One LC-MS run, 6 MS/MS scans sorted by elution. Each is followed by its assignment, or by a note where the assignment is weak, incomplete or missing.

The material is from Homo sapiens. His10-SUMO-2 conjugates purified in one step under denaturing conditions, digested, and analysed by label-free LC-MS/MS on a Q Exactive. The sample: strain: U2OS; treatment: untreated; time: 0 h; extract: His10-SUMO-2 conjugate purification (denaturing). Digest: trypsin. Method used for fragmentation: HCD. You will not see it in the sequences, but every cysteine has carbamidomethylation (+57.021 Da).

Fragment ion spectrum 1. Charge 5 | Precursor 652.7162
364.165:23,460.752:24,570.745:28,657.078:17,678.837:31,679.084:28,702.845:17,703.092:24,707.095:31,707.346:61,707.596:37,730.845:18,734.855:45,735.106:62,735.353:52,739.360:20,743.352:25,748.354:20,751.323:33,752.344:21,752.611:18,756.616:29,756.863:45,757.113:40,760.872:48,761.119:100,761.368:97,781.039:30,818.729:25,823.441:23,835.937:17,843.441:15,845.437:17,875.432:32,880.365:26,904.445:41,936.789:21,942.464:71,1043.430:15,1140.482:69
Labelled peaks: 942.464 -> y24^3 | 1140.482 -> y9 | 904.445 -> y23^3 | 751.323 -> y6 | 875.432 -> y22^3 | 781.039 -> y19^3 | 570.745 -> y9^2 | 880.365 -> y7 | 818.729 -> y20^3 | 364.165 -> y3 | 843.441 -> b15-H2O^2 | 1043.430 -> y8
Putative IDs:
1) AFSQNSGLINHQRIHTGEKPYECVQCGK via the M+1 peak, probability 65%
2) AFSQN(deam)SGLINHQRIHTGEKPYECVQCGK, probability 10%
3) AFSQNSGLIN(deam)HQRIHTGEKPYECVQCGK, probability 5%

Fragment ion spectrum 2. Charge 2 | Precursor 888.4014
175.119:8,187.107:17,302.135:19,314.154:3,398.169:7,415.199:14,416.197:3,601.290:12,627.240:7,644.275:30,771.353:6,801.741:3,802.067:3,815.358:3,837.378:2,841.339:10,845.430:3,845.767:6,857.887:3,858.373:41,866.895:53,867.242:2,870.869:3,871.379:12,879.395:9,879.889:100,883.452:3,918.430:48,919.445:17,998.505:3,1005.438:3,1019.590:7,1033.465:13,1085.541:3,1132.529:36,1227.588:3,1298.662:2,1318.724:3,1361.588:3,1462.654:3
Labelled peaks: 879.889 -> parent-NH3^2 | 918.430 -> y8 | 858.373 -> b7 | 1132.529 -> y10 | 644.275 -> b5 | 415.199 -> b3 | 1033.465 -> y9 | 841.339 -> b7-NH3 | 879.395 -> parent-H2O^2 | 175.119 -> y1 | 627.240 -> b5-NH3 | 771.353 -> y7 | 1361.588 -> y12 | 1005.438 -> b8 | 314.154 -> b2 | 1462.654 -> y13
Putative IDs:
1) (carb)-NRTNDVDFSTSSFSR, probability 99%

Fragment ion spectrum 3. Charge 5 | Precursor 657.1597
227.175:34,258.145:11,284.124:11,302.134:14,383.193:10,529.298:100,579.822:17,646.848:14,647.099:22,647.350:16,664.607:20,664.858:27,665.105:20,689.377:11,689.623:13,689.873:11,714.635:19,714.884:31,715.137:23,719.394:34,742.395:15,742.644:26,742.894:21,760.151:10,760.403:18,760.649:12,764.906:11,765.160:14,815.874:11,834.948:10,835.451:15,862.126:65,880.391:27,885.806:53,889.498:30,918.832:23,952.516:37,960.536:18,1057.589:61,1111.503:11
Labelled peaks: 862.126 -> y23^3 | 885.806 -> y24^3 | 952.516 -> y26^3 | 227.175 -> b2 | 918.832 -> y25^3 | 835.451 -> y14^2 M+1 | 302.134 -> int(AET) | 258.145 -> y2-H2O | 284.124 -> int(AET-H2O) | 834.948 -> y14^2
Putative IDs:
1) LLAETVAPAVRGSNPHLQTFTFTRVELGEK, probability 60%

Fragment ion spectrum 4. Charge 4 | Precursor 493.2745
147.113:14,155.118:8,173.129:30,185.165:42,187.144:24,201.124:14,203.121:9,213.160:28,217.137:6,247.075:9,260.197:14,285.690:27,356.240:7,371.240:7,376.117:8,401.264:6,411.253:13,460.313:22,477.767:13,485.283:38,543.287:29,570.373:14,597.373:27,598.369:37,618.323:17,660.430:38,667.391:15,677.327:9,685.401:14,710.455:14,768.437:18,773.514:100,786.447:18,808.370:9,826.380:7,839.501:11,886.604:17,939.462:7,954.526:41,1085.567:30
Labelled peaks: 185.165 -> int(VL-CO) | 954.526 -> y8 | 485.283 -> b4 | 598.369 -> b5 | 173.129 -> int(LS-CO) | 1085.567 -> y9 | 543.287 -> y9^2 | 213.160 -> int(VL) | 597.373 -> y5 | 187.144 -> a2 | 460.313 -> y4 | 768.437 -> b7-H2O | 786.447 -> b7 | 667.391 -> b6-H2O | 260.197 -> y2 | 201.124 -> int(LS) | 570.373 -> a5 | 147.113 -> y1 | 685.401 -> b6 | 710.455 -> y6 | 477.767 -> y8^2 | 839.501 -> y7 | 247.075 -> int(MD) | 376.117 -> int(MDE) | 371.240 -> b3
Putative IDs:
1) TIRNLSTVMDEIHTVLK, probability 99%

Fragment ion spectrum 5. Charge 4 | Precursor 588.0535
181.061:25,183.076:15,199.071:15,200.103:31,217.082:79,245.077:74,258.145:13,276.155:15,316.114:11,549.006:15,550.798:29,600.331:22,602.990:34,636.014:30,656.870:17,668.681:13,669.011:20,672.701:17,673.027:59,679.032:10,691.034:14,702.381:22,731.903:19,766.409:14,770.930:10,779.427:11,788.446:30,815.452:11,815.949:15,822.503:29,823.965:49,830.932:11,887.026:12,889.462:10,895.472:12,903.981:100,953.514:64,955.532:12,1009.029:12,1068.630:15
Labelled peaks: 903.981 -> y14^2 | 217.082 -> a2 | 245.077 -> b2 | 953.514 -> y15^2 | 823.965 -> y13^2 | 602.990 -> y14^3 | 200.103 -> int(AQ) | 788.446 -> y12^2 | 636.014 -> y15^3 | 702.381 -> y17^3 | 731.903 -> y11^2 | 276.155 -> y2 | 815.949 -> y13-NH3^2 M+1 | 258.145 -> y2-H2O | 1009.029 -> y16-NH3^2 | 895.472 -> y14-NH3^2 | 316.114 -> b3 | 815.452 -> y13-NH3^2
Putative IDs:
1) DEAQVCAIIERVQRYLEEK, probability 90%

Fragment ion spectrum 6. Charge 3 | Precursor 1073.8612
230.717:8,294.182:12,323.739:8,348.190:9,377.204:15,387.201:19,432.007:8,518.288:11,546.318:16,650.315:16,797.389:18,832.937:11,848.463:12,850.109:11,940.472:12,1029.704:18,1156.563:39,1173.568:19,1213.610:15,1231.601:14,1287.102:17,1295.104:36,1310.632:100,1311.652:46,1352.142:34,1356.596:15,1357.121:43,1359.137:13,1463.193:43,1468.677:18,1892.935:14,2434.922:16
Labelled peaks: 1310.632 -> y11 | 1357.121 -> b24-NH3^2 | 1156.563 -> y9 | 1295.104 -> y22^2 | 1468.677 -> y25^2 | 797.389 -> y6 | 650.315 -> y5 | 1213.610 -> y10 | 377.204 -> y3 | 1892.935 -> b17-NH3 | 518.288 -> b5 | 348.190 -> int(ISF)
Putative IDs:
1) LGISFLEDLTDRNFSNSPGPYVFCITEK, probability 90%